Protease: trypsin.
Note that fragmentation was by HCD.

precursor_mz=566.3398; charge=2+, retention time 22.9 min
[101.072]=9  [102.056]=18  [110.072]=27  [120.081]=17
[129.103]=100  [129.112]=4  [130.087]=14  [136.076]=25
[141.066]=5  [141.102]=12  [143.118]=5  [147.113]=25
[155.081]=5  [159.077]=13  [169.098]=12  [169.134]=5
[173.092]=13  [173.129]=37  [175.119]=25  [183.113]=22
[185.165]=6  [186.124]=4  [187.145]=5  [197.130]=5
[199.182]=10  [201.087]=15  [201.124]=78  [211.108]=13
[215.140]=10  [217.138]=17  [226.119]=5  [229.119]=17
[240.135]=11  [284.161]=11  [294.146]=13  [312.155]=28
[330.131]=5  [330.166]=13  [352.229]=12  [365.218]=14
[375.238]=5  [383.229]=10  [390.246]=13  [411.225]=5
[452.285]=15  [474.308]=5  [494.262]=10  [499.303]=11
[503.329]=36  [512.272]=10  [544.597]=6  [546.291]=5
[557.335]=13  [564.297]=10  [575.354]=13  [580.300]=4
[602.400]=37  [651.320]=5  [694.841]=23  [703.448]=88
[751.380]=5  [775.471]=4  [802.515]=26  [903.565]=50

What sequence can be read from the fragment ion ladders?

The precursor has m/z 566.3398 and charge 2+, which gives a neutral mass of 1130.665 Da.

Stepping through the y ions from the C-terminus, beginning from water plus a proton (19.018):
y1 147.113: +128.095 = K
y3 390.246: +243.133 = tentatively D + K, or R + S, order unknown
y4 503.329: +113.083 = L/I
y5 602.400: +99.071 = V
y6 703.448: +101.048 = T
y7 802.515: +99.067 = V
y8 903.565: +101.050 = T
Last y -> MH+ (whole peptide): 228.11 = tentatively D + L/I, or E + V, or M + P, order unknown

The b ions, taken from the N-terminus, build up from a proton (1.007):
b2 229.119: +228.112 = tentatively D + L/I, or E + V, or M + P, order unknown
b3 330.166: +101.047 = T

These steps get as far as (228.112 Da)TVTVL(243.133 Da)K, leaving the gaps open. Any L could be I.

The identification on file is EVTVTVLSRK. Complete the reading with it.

Gap 228.112 -> EV (228.111)
Gap 243.133 -> SR (243.133)
Peptide mass: 1130.666 Da (calculated).

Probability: 99%
Identified fragments: 147.113 -> y(1); 390.246 -> y(3); 503.329 -> y(4); 602.400 -> y(5); 703.448 -> y(6); 352.229 -> y(6)^2; 802.515 -> y(7); 903.565 -> y(8); 452.285 -> y(8)^2; 229.119 -> b(2); 330.166 -> b(3); 129.103 -> y(1)-18; 130.087 -> y(1)-17; 211.108 -> b(2)-18; 312.155 -> b(3)-18; 411.225 -> b(4)-18; 512.272 -> b(5)-18; 102.056 -> a(1); 201.124 -> a(2); 557.335 -> precursor-18^2